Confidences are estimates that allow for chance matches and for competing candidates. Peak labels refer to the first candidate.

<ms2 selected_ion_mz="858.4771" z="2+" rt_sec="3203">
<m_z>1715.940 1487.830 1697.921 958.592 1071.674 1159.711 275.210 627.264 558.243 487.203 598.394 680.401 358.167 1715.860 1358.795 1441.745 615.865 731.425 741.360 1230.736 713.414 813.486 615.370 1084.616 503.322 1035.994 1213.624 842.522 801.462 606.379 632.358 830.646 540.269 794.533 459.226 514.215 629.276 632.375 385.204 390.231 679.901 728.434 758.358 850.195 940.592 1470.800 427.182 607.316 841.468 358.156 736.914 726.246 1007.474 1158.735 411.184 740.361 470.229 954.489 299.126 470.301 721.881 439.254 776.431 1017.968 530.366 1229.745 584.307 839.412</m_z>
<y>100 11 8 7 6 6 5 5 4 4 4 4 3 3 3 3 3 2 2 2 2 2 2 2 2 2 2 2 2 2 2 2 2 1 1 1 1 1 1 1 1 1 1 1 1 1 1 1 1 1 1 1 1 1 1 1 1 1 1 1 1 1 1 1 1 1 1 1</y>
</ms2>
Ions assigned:
- 275.210: y2 +KK
- 390.231: y3 +D
- 503.322: y4 +L
- 632.358: y5 +E
- 731.425: y6 +V
- 958.592: y8 +VK
- 1071.674: y9 +L
- 1229.745: y11 +AS
- 615.370: y11²⁺
- 1358.795: y12 +E
- 679.901: y12²⁺
- 1487.830: y13 +E
- 358.156: b3 +DIE
- 487.203: b4 +E
- 558.243: b5 +A
- 758.358: b7 +SL
- 1213.624: b11
- 607.316: b11²⁺
- 1441.745: b13 +LD
- 713.414: y6-H2O
- 940.592: y8-H2O
- 606.379: y11-H2O²⁺
- 1470.800: y13-NH3
- 627.264: b6-H2O
- 839.412: b8-H2O
- 776.431: b14-H2O²⁺
- 1715.940: parent
- 470.301: internal-KVEL
Putative IDs: {"DIEEASLVKVELDKK": "very strong"}
Chemical formula: C75H130N18O27
Monoisotopic mass: 1714.9353 Da
Precursor mass error: +2.5 ppm
Backbone bonds with an ion: 11 of 14
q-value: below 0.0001
Protein: Neurofilament medium polypeptide (NEFM, P07197)
Protein positions: 209-223
Residues whose order the peaks leave open: D1-I2, V8-K9

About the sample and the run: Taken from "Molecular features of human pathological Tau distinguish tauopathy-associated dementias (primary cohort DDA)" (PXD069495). The sample originates from Homo sapiens. The proteins had been digested by trypsin. The peptides were measured on timsTOF Pro.